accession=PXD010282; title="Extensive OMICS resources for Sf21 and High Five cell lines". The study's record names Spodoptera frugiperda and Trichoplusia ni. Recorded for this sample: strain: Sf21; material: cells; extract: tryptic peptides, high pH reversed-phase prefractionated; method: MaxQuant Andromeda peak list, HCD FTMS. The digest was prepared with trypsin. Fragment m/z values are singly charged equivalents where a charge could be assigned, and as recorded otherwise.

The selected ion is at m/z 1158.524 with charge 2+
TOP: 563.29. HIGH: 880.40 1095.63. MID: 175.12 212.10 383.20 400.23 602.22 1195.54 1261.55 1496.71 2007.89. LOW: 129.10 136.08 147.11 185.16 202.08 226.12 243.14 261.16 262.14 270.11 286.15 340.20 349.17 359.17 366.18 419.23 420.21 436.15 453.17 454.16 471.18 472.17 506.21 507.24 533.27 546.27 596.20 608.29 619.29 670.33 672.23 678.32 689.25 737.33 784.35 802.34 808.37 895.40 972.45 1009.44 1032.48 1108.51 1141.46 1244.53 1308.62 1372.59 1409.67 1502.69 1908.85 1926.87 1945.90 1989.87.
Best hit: EGTSNMSLSTLSVNSAETSASDK
Estimated probability: 99%
Not ruled out: nothing close
Molecular formula: C91H154N26O42S; Theoretical neutral mass: 2315.0435 Da; Explained intensity: 23%; Backbone bonds with an ion: 15 of 22; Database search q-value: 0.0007; Measured neutral mass: 2315.033 Da
Fragment ions: 129.10: y1-18, 147.11: y1, 262.14: y2, 270.11: b3-18, 349.17: y3, 420.21: y4, 471.18: b5-18, 472.17: b5-17, 507.24: y5, 602.22: b6-18, 608.29: y6, 737.33: y7, 802.34: b8-18, 808.37: y8, 895.40: y9, 1009.44: y10, 1108.51: y11, 1195.54: y12, 1308.62: y13, 1409.67: y14, 1496.71: y15